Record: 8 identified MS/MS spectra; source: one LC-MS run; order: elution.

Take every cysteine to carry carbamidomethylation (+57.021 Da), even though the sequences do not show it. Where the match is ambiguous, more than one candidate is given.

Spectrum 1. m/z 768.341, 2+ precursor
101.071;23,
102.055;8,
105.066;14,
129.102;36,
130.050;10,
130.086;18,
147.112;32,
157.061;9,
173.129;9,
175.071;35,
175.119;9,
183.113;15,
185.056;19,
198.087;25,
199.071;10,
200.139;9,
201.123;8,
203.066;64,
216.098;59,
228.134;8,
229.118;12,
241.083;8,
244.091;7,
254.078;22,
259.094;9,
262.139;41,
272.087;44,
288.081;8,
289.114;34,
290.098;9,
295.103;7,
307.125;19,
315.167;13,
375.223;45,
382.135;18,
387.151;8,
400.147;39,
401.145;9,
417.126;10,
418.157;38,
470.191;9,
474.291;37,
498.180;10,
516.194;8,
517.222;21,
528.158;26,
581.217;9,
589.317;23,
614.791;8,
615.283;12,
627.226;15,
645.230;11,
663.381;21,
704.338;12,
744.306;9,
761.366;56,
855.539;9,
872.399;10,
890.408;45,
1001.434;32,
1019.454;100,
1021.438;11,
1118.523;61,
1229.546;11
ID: DSSQVEEGDDVLDK (near certain, 99%)
Peaks accounted for:
101.071;23 "Q immonium",
102.055;8 "E immonium",
105.066;14 "n/a",
129.102;36 "y1-H2O",
130.050;10 "n/a",
130.086;18 "y1-NH3",
147.112;32 "y1",
157.061;9 "n/a",
173.129;9 "n/a",
175.071;35 "a2",
175.119;9 "n/a",
183.113;15 "n/a",
185.056;19 "b2-H2O",
198.087;25 "int(SQ-H2O)",
199.071;10 "n/a",
200.139;9 "int(QV-CO)",
201.123;8 "int(VE-CO)",
203.066;64 "b2",
216.098;59 "int(SQ)",
228.134;8 "int(QV)",
229.118;12 "int(VE)",
241.083;8 "int(EE-H2O)",
244.091;7 "n/a",
254.078;22 "n/a",
259.094;9 "int(EE)",
262.139;41 "y2",
272.087;44 "b3-H2O",
288.081;8 "int(GDD)",
289.114;34 "n/a",
290.098;9 "b3",
295.103;7 "n/a",
307.125;19 "n/a",
315.167;13 "int(SQV)",
375.223;45 "y3",
382.135;18 "n/a",
387.151;8 "int(GDDV)",
400.147;39 "b4-H2O",
401.145;9 "n/a",
417.126;10 "int(EGDD)",
418.157;38 "b4",
470.191;9 "n/a",
474.291;37 "y4",
498.180;10 "n/a",
516.194;8 "n/a",
517.222;21 "b5",
528.158;26 "n/a",
581.217;9 "n/a",
589.317;23 "y5",
614.791;8 "y11-H2O++",
615.283;12 "y11-NH3++",
627.226;15 "n/a",
645.230;11 "n/a",
663.381;21 "n/a",
704.338;12 "y6",
744.306;9 "n/a",
761.366;56 "y7",
855.539;9 "n/a",
872.399;10 "y8-H2O",
890.408;45 "y8",
1001.434;32 "y9-H2O",
1019.454;100 "y9",
1021.438;11 "n/a",
1118.523;61 "y10",
1229.546;11 "y11-NH3"

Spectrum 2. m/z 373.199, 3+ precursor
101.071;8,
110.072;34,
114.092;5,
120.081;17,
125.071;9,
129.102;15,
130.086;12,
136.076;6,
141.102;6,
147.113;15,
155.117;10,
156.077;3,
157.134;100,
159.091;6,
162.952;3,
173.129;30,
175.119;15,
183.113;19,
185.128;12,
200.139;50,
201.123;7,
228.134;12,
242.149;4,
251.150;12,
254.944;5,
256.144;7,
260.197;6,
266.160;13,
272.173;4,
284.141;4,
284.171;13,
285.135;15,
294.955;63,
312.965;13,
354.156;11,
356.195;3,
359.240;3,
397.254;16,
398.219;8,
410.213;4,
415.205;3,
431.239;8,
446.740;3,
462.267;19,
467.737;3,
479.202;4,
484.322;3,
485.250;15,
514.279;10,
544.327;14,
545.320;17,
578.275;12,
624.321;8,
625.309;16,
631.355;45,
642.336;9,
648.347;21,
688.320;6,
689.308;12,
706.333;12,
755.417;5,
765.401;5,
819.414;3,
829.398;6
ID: AINLQM[Oxidation]FHK (near certain, 99%)
Peaks accounted for:
101.071;8 "Q immonium",
110.072;34 "H immonium",
114.092;5 "n/a",
120.081;17 "F immonium",
125.071;9 "n/a",
129.102;15 "y1-H2O",
130.086;12 "y1-NH3",
136.076;6 "n/a",
141.102;6 "n/a",
147.113;15 "y1",
155.117;10 "n/a",
156.077;3 "n/a",
157.134;100 "a2",
159.091;6 "n/a",
162.952;3 "n/a",
173.129;30 "n/a",
175.119;15 "n/a",
183.113;19 "n/a",
185.128;12 "b2",
200.139;50 "n/a",
201.123;7 "n/a",
228.134;12 "n/a",
242.149;4 "n/a",
251.150;12 "n/a",
254.944;5 "n/a",
256.144;7 "n/a",
260.197;6 "n/a",
266.160;13 "y2-H2O",
272.173;4 "n/a",
284.141;4 "n/a",
284.171;13 "y2",
285.135;15 "n/a",
294.955;63 "n/a",
312.965;13 "n/a",
354.156;11 "n/a",
356.195;3 "int(NLQ)",
359.240;3 "n/a",
397.254;16 "n/a",
398.219;8 "n/a",
410.213;4 "y6++",
415.205;3 "n/a",
431.239;8 "y3",
446.740;3 "n/a",
462.267;19 "n/a",
467.737;3 "n/a",
479.202;4 "n/a",
484.322;3 "n/a",
485.250;15 "n/a",
514.279;10 "y4-CH4SO",
544.327;14 "n/a",
545.320;17 "n/a",
578.275;12 "y4",
624.321;8 "n/a",
625.309;16 "n/a",
631.355;45 "n/a",
642.336;9 "y5-CH4SO",
648.347;21 "n/a",
688.320;6 "n/a",
689.308;12 "y5-NH3",
706.333;12 "y5",
755.417;5 "y6-CH4SO",
765.401;5 "n/a",
819.414;3 "y6",
829.398;6 "n/a"

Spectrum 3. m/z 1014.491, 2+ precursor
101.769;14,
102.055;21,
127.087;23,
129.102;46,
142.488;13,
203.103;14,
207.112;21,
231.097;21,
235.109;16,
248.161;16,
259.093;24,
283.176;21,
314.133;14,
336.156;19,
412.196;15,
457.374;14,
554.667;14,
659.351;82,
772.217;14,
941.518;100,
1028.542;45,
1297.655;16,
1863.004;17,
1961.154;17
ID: SFTETM[Oxidation]SSLSPGKPWQTK (very likely, 90%)
Peaks accounted for:
101.769;14 "n/a",
102.055;21 "E immonium",
127.087;23 "n/a",
129.102;46 "y1-H2O",
142.488;13 "n/a",
203.103;14 "int(TE-CO)",
207.112;21 "a2",
231.097;21 "int(TE)",
235.109;16 "b2",
248.161;16 "y2",
259.093;24 "n/a",
283.176;21 "int(PGK)",
314.133;14 "n/a",
336.156;19 "b3",
412.196;15 "int(PWQ)",
457.374;14 "n/a",
554.667;14 "n/a",
659.351;82 "y5",
772.217;14 "n/a",
941.518;100 "y8",
1028.542;45 "y9",
1297.655;16 "n/a",
1863.004;17 "n/a",
1961.154;17 "n/a"

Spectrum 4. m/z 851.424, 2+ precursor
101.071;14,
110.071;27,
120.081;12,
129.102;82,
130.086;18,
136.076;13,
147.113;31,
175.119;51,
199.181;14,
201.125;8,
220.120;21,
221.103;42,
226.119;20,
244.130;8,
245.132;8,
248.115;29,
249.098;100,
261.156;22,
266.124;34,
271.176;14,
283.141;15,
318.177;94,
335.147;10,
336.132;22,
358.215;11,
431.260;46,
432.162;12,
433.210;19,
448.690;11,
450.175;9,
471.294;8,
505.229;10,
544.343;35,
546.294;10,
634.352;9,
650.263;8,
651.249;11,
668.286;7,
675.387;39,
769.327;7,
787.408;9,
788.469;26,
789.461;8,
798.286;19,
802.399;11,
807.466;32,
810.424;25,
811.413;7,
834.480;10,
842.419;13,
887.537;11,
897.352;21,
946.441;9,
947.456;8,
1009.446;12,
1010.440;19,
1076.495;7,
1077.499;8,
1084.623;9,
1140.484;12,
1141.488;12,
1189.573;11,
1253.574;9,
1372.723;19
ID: QHSNSNM[Oxidation]VIMLIGNK (near certain, 99%)
Peaks accounted for:
101.071;14 "a1",
110.071;27 "H immonium",
120.081;12 "n/a",
129.102;82 "y1-H2O",
130.086;18 "y1-NH3",
136.076;13 "n/a",
147.113;31 "y1",
175.119;51 "n/a",
199.181;14 "n/a",
201.125;8 "n/a",
220.120;21 "n/a",
221.103;42 "n/a",
226.119;20 "n/a",
244.130;8 "y2-NH3",
245.132;8 "int(IM)",
248.115;29 "b2-H2O",
249.098;100 "b2-NH3",
261.156;22 "y2",
266.124;34 "b2",
271.176;14 "n/a",
283.141;15 "n/a",
318.177;94 "y3",
335.147;10 "b3-H2O",
336.132;22 "b3-NH3",
358.215;11 "int(IML)",
431.260;46 "y4",
432.162;12 "n/a",
433.210;19 "n/a",
448.690;11 "b8-H2O++",
450.175;9 "b4-NH3",
471.294;8 "n/a",
505.229;10 "b9-H2O++",
544.343;35 "y5",
546.294;10 "n/a",
634.352;9 "n/a",
650.263;8 "b6-H2O",
651.249;11 "b6-NH3",
668.286;7 "n/a",
675.387;39 "y6",
769.327;7 "n/a",
787.408;9 "n/a",
788.469;26 "y7",
789.461;8 "n/a",
798.286;19 "b7-NH3",
802.399;11 "n/a",
807.466;32 "n/a",
810.424;25 "n/a",
811.413;7 "n/a",
834.480;10 "n/a",
842.419;13 "precursor-H2O++",
887.537;11 "y8",
897.352;21 "b8-NH3",
946.441;9 "n/a",
947.456;8 "n/a",
1009.446;12 "b9-H2O",
1010.440;19 "b9-NH3",
1076.495;7 "n/a",
1077.499;8 "n/a",
1084.623;9 "y10-CH4SO",
1140.484;12 "b10-H2O",
1141.488;12 "b10-NH3",
1189.573;11 "n/a",
1253.574;9 "b11-H2O",
1372.723;19 "y13-CH4SO"

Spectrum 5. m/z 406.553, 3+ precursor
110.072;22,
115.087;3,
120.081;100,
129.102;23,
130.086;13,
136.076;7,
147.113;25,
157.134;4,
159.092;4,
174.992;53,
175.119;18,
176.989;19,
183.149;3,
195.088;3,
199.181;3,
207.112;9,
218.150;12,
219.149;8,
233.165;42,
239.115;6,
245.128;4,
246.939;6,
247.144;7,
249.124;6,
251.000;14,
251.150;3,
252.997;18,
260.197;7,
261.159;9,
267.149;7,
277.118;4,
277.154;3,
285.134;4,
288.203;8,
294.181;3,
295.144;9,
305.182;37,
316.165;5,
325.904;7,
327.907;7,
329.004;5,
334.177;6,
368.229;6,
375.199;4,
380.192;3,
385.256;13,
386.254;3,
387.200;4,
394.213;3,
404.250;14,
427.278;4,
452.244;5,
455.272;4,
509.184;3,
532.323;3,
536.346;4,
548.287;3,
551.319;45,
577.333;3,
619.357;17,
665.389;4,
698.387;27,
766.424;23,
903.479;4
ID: VNTHFSFPLR (near certain, 99%)
Peaks accounted for:
110.072;22 "H immonium",
115.087;3 "n/a",
120.081;100 "F immonium",
129.102;23 "n/a",
130.086;13 "n/a",
136.076;7 "n/a",
147.113;25 "n/a",
157.134;4 "n/a",
159.092;4 "n/a",
174.992;53 "n/a",
175.119;18 "y1",
176.989;19 "n/a",
183.149;3 "n/a",
195.088;3 "n/a",
199.181;3 "n/a",
207.112;9 "n/a",
218.150;12 "n/a",
219.149;8 "n/a",
233.165;42 "n/a",
239.115;6 "n/a",
245.128;4 "n/a",
246.939;6 "n/a",
247.144;7 "n/a",
249.124;6 "n/a",
251.000;14 "n/a",
251.150;3 "n/a",
252.997;18 "n/a",
260.197;7 "n/a",
261.159;9 "n/a",
267.149;7 "n/a",
277.118;4 "n/a",
277.154;3 "n/a",
285.134;4 "n/a",
288.203;8 "y2",
294.181;3 "n/a",
295.144;9 "n/a",
305.182;37 "n/a",
316.165;5 "n/a",
325.904;7 "n/a",
327.907;7 "n/a",
329.004;5 "n/a",
334.177;6 "n/a",
368.229;6 "y3-NH3",
375.199;4 "y6-NH3++",
380.192;3 "n/a",
385.256;13 "y3",
386.254;3 "n/a",
387.200;4 "n/a",
394.213;3 "n/a",
404.250;14 "n/a",
427.278;4 "n/a",
452.244;5 "y7++",
455.272;4 "n/a",
509.184;3 "n/a",
532.323;3 "y4",
536.346;4 "n/a",
548.287;3 "n/a",
551.319;45 "n/a",
577.333;3 "n/a",
619.357;17 "y5",
665.389;4 "n/a",
698.387;27 "n/a",
766.424;23 "y6",
903.479;4 "y7"

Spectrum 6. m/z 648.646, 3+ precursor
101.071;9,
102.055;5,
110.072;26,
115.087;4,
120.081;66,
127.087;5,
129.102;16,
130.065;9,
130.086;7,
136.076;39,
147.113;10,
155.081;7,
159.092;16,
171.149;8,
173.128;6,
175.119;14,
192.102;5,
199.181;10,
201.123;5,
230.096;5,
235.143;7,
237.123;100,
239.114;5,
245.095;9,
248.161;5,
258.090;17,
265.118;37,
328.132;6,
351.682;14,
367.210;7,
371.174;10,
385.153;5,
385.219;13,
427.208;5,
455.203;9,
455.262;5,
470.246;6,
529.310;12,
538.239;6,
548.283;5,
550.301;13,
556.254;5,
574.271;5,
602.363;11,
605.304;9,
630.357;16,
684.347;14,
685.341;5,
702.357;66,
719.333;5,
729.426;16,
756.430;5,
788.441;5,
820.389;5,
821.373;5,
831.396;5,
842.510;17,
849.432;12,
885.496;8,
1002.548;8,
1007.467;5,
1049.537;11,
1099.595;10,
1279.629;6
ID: TYVGPM[Oxidation]TESLFPGYHTK (near certain, 99%)
Peaks accounted for:
101.071;9 "n/a",
102.055;5 "E immonium",
110.072;26 "H immonium",
115.087;4 "n/a",
120.081;66 "F immonium",
127.087;5 "int(GP-CO)",
129.102;16 "y1-H2O",
130.065;9 "n/a",
130.086;7 "y1-NH3",
136.076;39 "Y immonium",
147.113;10 "y1",
155.081;7 "int(GP)",
159.092;16 "n/a",
171.149;8 "n/a",
173.128;6 "int(SL-CO)",
175.119;14 "n/a",
192.102;5 "n/a",
199.181;10 "n/a",
201.123;5 "int(SL)",
230.096;5 "n/a",
235.143;7 "n/a",
237.123;100 "a2",
239.114;5 "int(HT)",
245.095;9 "int(PM[Oxidation])",
248.161;5 "y2",
258.090;17 "n/a",
265.118;37 "b2",
328.132;6 "n/a",
351.682;14 "y6++",
367.210;7 "y3-H2O",
371.174;10 "n/a",
385.153;5 "n/a",
385.219;13 "y3",
427.208;5 "n/a",
455.203;9 "int(PGYH)",
455.262;5 "n/a",
470.246;6 "n/a",
529.310;12 "n/a",
538.239;6 "n/a",
548.283;5 "y4",
550.301;13 "n/a",
556.254;5 "int(PGYHT)",
574.271;5 "n/a",
602.363;11 "n/a",
605.304;9 "y5",
630.357;16 "n/a",
684.347;14 "y6-H2O",
685.341;5 "n/a",
702.357;66 "y6",
719.333;5 "n/a",
729.426;16 "n/a",
756.430;5 "n/a",
788.441;5 "n/a",
820.389;5 "n/a",
821.373;5 "n/a",
831.396;5 "y15-H2O++",
842.510;17 "n/a",
849.432;12 "y7",
885.496;8 "n/a",
1002.548;8 "n/a",
1007.467;5 "n/a",
1049.537;11 "y9",
1099.595;10 "n/a",
1279.629;6 "y11"

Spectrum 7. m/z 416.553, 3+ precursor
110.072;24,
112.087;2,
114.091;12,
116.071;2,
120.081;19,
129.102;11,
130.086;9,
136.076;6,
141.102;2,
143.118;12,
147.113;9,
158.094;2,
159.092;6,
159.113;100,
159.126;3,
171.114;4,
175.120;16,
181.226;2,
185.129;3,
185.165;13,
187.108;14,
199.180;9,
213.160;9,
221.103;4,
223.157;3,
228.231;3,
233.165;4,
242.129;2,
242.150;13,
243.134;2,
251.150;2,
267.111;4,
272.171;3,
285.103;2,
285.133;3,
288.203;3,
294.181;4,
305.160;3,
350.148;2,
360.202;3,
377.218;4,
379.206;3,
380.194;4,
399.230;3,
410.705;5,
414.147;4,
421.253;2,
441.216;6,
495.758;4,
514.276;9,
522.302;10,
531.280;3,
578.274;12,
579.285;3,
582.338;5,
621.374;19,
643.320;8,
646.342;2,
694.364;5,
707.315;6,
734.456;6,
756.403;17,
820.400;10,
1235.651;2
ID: SVAGILEHM[Oxidation]FK (near certain, 99%)
Peaks accounted for:
110.072;24 "H immonium",
112.087;2 "n/a",
114.091;12 "n/a",
116.071;2 "n/a",
120.081;19 "F immonium",
129.102;11 "y1-H2O",
130.086;9 "y1-NH3",
136.076;6 "n/a",
141.102;2 "n/a",
143.118;12 "int(VA-CO)",
147.113;9 "y1",
158.094;2 "n/a",
159.092;6 "n/a",
159.113;100 "a2",
159.126;3 "n/a",
171.114;4 "int(VA)",
175.120;16 "n/a",
181.226;2 "n/a",
185.129;3 "n/a",
185.165;13 "n/a",
187.108;14 "b2",
199.180;9 "n/a",
213.160;9 "n/a",
221.103;4 "n/a",
223.157;3 "n/a",
228.231;3 "n/a",
233.165;4 "n/a",
242.129;2 "n/a",
242.150;13 "int(AGI)",
243.134;2 "int(LE)",
251.150;2 "n/a",
267.111;4 "int(EH)",
272.171;3 "n/a",
285.103;2 "int(HM[Oxidation])",
285.133;3 "n/a",
288.203;3 "n/a",
294.181;4 "y2",
305.160;3 "n/a",
350.148;2 "n/a",
360.202;3 "n/a",
377.218;4 "y3-CH4SO",
379.206;3 "n/a",
380.194;4 "int(LEH)",
399.230;3 "n/a",
410.705;5 "y6++",
414.147;4 "int(EHM[Oxidation])",
421.253;2 "n/a",
441.216;6 "y3",
495.758;4 "y8++",
514.276;9 "y4-CH4SO",
522.302;10 "n/a",
531.280;3 "y9++",
578.274;12 "y4",
579.285;3 "n/a",
582.338;5 "n/a",
621.374;19 "n/a",
643.320;8 "y5-CH4SO",
646.342;2 "n/a",
694.364;5 "n/a",
707.315;6 "y5",
734.456;6 "n/a",
756.403;17 "y6-CH4SO",
820.400;10 "y6",
1235.651;2 "n/a"
Probably mixed in: VLVTVFR (2+), giving y1 175.120, b2 213.160, y3 421.253, y4 522.302, y5 621.374, y6 734.456

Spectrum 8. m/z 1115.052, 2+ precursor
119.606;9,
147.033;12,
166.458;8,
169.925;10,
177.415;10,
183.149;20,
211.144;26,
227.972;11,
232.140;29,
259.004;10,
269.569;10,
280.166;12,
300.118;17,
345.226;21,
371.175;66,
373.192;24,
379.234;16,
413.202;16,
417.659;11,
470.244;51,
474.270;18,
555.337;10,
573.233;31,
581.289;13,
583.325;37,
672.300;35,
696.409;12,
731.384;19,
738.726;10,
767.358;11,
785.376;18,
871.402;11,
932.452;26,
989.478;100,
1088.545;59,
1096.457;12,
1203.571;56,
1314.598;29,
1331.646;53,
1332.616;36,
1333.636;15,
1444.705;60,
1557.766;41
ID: SDPLCVLLQDVGGGSWAELGR (near certain, 99%)
Peaks accounted for:
119.606;9 "n/a",
147.033;12 "n/a",
166.458;8 "n/a",
169.925;10 "n/a",
177.415;10 "n/a",
183.149;20 "int(PL-CO)",
211.144;26 "int(PL)",
227.972;11 "n/a",
232.140;29 "y2",
259.004;10 "n/a",
269.569;10 "n/a",
280.166;12 "n/a",
300.118;17 "b3",
345.226;21 "y3",
371.175;66 "int(PLC)",
373.192;24 "int(LCV)",
379.234;16 "n/a",
413.202;16 "b4",
417.659;11 "n/a",
470.244;51 "int(PLCV)",
474.270;18 "y4",
555.337;10 "n/a",
573.233;31 "b5",
581.289;13 "n/a",
583.325;37 "int(PLCVL)",
672.300;35 "b6",
696.409;12 "int(PLCVLL)",
731.384;19 "y6",
738.726;10 "n/a",
767.358;11 "n/a",
785.376;18 "b7",
871.402;11 "n/a",
932.452;26 "y9",
989.478;100 "y10",
1088.545;59 "y11",
1096.457;12 "n/a",
1203.571;56 "y12",
1314.598;29 "y13-NH3",
1331.646;53 "y13",
1332.616;36 "n/a",
1333.636;15 "n/a",
1444.705;60 "y14",
1557.766;41 "n/a"

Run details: Source species: Homo sapiens. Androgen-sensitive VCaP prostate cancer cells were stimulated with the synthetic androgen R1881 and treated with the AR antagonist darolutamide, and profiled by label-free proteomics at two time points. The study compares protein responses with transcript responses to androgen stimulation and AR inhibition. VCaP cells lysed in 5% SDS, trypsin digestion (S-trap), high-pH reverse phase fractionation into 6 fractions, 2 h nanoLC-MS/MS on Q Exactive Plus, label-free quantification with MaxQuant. The sample: strain: VCaP; material: prostate cancer cell line. Proteins were cut into peptides with trypsin. MS instrument: Q Exactive Plus | fragmentation: HCD.